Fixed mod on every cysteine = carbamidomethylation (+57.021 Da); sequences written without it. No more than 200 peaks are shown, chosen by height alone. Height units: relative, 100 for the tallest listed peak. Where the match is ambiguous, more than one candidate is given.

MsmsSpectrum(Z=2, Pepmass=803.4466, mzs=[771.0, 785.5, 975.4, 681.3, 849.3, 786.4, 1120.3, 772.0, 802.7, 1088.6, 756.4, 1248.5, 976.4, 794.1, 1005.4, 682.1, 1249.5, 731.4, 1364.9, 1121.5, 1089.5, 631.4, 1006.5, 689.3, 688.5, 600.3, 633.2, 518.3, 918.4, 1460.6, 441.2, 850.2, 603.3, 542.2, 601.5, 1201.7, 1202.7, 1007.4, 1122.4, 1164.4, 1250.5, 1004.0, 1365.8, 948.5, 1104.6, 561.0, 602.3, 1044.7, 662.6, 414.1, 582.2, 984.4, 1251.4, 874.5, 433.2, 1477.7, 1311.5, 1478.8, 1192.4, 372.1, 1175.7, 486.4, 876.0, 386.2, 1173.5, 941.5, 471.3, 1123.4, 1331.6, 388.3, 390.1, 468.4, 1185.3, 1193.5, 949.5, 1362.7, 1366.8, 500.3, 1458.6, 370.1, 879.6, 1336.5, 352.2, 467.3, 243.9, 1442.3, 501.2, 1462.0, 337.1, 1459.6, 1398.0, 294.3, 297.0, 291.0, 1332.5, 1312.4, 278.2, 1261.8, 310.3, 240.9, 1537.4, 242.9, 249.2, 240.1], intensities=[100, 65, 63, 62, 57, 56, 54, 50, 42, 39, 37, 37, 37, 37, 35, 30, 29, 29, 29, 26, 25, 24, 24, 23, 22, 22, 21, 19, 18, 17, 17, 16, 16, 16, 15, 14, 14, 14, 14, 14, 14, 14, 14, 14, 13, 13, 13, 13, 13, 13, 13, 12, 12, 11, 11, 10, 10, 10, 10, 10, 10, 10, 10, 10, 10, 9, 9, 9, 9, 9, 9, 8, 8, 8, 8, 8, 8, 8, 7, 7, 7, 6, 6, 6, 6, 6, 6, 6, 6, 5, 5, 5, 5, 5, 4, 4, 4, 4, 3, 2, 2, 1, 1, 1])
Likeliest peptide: KLYILGGEVAESAQK (secure)
Elemental formula: C72H120N18O23; Error: +0.8 ppm; Share of listed intensity explained: 26%; Bond coverage: 11 of 14; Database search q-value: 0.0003; Protein: PAX-interacting protein 1 (PAXIP1, Q6ZW49); Neutral mass: 1604.879 Da
Assigned peaks: b3-NH3 (388.3), y4 (433.2), b4-H2O (500.3), b4 (518.3), a5 (603.3), b5 (631.4), y6 (633.2), b6 (688.5), parent-H2O^2 (794.1), b8 (874.5), y9 (918.4), y10 (975.4), y10 13C (976.4), b10 (1044.7), y11 (1088.6), y11 13C (1089.5), y12 (1201.7), b13 (1331.6), b13 13C (1332.5), y13 (1364.9), y13 13C (1365.8), y14 (1477.7), y14 13C (1478.8)

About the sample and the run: Organism: Homo sapiens. Recorded for this sample: strain: MCF-7; material: cells; extract: immunoprecipitate, in-gel trypsin digest. The sample was digested using trypsin. Fragment masses are of low resolution, good to about 0.5 m/z.